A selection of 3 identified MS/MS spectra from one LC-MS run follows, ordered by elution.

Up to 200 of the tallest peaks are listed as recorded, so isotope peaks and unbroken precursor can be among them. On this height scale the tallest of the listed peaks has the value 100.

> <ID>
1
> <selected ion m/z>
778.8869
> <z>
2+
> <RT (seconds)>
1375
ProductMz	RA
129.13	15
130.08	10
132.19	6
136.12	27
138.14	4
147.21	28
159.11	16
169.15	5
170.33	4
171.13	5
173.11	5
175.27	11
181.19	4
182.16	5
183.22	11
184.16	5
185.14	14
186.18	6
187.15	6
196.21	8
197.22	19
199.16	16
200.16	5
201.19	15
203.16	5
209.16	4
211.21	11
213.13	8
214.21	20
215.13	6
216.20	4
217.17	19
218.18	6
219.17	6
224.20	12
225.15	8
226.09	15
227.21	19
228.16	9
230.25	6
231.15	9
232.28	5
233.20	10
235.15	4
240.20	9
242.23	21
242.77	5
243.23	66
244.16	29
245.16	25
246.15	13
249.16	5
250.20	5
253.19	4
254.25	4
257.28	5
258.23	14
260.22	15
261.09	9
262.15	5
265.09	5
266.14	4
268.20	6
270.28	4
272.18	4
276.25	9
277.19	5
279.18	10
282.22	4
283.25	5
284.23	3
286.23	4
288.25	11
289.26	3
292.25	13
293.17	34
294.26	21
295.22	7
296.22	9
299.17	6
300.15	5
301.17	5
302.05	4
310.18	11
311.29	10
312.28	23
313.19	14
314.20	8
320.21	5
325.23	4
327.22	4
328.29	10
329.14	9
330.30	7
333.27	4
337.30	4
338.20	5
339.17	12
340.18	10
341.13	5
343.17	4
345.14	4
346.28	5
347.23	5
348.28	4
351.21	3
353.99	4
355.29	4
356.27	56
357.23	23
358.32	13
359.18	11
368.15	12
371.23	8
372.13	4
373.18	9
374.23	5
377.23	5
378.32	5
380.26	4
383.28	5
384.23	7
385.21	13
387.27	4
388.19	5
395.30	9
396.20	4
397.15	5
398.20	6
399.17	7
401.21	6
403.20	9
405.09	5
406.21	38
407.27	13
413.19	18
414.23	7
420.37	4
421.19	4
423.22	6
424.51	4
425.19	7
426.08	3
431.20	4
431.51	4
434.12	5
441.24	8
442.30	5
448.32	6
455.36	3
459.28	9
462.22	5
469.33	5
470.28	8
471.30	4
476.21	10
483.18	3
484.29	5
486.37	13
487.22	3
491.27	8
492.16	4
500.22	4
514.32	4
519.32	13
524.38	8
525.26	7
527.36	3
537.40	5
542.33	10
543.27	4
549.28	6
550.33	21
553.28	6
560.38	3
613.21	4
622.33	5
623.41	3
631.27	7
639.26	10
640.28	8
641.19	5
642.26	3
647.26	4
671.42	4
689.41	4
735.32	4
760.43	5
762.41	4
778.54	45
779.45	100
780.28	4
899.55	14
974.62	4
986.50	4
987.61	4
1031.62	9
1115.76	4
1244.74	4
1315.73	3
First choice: QLAEQSPYYESLK as its M+1 isotope - 99%
Calculated mass: 1554.7566 Da
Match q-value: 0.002
Order not fixed by the main ion series: Q1-L2, A3-Q5, P7-Y9
Marked peaks: 147.21 y1, 260.22 y2, 347.23 y3, 476.21 y4, 899.55 y7, 986.50 y8, 242.23 b2, 129.13 y1-18, 243.23 y2-17, 224.20 b2-18, 296.22 b3-17, 425.19 b4-17, 553.28 b5-17, 214.21 a2, 542.33 a5, 639.26 y5 or b6-18, 136.12 imm. Y

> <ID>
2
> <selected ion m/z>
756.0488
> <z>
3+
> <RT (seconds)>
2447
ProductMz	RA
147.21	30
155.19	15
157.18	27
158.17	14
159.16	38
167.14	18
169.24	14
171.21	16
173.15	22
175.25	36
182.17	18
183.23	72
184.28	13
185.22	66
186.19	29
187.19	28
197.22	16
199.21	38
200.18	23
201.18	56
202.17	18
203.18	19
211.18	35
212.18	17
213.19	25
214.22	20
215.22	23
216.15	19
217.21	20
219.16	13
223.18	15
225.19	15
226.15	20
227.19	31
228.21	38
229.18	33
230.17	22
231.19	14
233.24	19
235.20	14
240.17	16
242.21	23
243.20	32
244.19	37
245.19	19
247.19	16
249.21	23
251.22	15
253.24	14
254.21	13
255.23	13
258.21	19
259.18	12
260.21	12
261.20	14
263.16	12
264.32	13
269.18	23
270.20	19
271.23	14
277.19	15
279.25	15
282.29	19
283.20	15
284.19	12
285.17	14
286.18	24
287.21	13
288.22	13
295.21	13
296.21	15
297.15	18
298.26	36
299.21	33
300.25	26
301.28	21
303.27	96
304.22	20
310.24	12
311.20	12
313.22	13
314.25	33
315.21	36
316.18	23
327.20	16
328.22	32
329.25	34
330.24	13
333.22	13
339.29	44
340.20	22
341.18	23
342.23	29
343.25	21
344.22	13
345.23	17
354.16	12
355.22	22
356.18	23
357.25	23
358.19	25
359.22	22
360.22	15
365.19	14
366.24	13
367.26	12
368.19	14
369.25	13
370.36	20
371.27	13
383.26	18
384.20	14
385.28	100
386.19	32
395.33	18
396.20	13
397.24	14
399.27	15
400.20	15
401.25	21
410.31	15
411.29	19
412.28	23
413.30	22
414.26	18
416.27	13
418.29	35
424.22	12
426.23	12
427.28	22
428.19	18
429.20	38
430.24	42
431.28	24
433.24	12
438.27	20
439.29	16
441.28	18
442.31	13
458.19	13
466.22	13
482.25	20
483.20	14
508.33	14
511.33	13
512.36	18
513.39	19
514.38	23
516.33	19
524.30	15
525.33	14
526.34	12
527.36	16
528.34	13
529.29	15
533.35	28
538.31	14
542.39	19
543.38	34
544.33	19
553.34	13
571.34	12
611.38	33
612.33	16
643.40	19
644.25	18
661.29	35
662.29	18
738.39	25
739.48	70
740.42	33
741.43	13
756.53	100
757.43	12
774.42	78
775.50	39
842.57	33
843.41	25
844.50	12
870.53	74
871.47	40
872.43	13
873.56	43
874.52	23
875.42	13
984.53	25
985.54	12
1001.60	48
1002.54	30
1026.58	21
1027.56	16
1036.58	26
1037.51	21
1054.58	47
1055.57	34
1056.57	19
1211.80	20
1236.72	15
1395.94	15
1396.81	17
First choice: RLDPEQMPSPIQVIQDDQR as its M+1 isotope - 99%
Calculated mass: 2264.1219 Da
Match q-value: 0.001
Order not fixed by the main ion series: R1-D3, P4-E5, P8-S9, P10-I11
Marked peaks: 175.25 y1, 303.27 y2, 418.29 y3, 533.35 y4, 661.29 y5, 774.42 y6, 873.56 y7, 1001.60 y8, 1211.80 y10, 385.28 b3, 611.38 b5, 739.48 b6, 870.53 b7, 1054.58 b9, 157.18 y1-18, 516.33 y4-17, 643.40 y5-18, 253.24 b2-17, 386.19 b3 isotope, 612.33 b5 isotope, 662.29 y5 isotope, 740.42 b6 isotope, 775.50 y6 isotope, 871.47 b7 isotope, 874.52 y7 isotope, 1002.54 y8 isotope, 1055.57 b9 isotope

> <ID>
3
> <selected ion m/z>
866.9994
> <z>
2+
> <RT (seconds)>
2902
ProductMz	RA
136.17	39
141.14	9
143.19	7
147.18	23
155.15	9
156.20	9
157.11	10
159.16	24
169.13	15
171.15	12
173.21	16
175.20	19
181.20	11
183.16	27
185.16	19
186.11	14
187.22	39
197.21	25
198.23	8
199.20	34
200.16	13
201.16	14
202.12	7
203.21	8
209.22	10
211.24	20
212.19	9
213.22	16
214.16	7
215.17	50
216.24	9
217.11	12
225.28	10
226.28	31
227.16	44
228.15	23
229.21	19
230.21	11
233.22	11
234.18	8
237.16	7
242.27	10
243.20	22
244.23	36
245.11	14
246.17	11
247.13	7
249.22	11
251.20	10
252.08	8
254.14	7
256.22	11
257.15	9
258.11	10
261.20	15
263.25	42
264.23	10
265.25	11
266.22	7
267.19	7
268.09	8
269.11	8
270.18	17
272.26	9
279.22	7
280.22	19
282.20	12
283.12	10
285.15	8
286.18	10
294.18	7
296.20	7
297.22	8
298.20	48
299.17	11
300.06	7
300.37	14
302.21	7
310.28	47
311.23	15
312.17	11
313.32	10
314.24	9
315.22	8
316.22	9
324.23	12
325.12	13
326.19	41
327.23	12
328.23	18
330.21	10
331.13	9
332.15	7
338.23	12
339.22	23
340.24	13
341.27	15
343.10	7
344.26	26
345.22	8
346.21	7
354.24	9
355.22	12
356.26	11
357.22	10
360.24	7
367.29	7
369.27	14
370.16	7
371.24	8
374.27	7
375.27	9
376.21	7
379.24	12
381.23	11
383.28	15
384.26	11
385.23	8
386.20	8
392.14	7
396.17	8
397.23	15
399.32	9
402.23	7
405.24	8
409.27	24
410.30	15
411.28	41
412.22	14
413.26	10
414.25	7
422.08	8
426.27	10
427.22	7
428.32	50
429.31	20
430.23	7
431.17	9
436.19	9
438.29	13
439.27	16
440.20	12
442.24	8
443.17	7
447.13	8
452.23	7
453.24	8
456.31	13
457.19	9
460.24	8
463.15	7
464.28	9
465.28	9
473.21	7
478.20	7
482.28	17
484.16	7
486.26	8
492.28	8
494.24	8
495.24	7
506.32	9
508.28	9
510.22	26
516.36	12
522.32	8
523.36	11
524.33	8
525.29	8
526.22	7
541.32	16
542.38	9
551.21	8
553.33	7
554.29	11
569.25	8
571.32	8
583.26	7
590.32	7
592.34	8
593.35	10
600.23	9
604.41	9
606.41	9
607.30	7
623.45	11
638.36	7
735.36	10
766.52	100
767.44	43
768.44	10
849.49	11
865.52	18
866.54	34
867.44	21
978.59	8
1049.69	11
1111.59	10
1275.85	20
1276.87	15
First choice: LTIEPEALVPQLPSPK as its M+1 isotope - 99%
Calculated mass: 1730.9818 Da
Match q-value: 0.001
Order not fixed by the main ion series: L1-T2, L8-V9, P10-Q11, P13-S14
Marked peaks: 147.18 y1, 244.23 y2, 428.32 y4, 541.32 y5, 766.52 y7, 978.59 y9, 1049.69 y10, 1275.85 y12, 215.17 b2, 328.23 b3, 554.29 b5, 226.28 y2-18, 227.16 y2-17, 411.28 y4-17, 523.36 y5-18, 197.21 b2-18, 310.28 b3-18, 439.27 b4-18, 849.49 b8-18, 187.22 a2, 300.37 a3, 412.22 y4-17 isotope, 767.44 y7 isotope, 1276.87 y12 isotope

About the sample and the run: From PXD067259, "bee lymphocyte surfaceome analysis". The sample was obtained from Apis mellifera. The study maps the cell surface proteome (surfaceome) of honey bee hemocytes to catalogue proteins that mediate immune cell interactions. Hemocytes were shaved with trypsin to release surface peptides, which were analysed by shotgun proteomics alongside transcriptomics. Sample details: material: hemocytes; extract: cell-surface tryptic shaving peptides. Cleaved with trypsin. Spectra were recorded on Orbitrap Exploris 240 using HCD fragmentation. Fragment masses are of low resolution, good to about 0.5 m/z.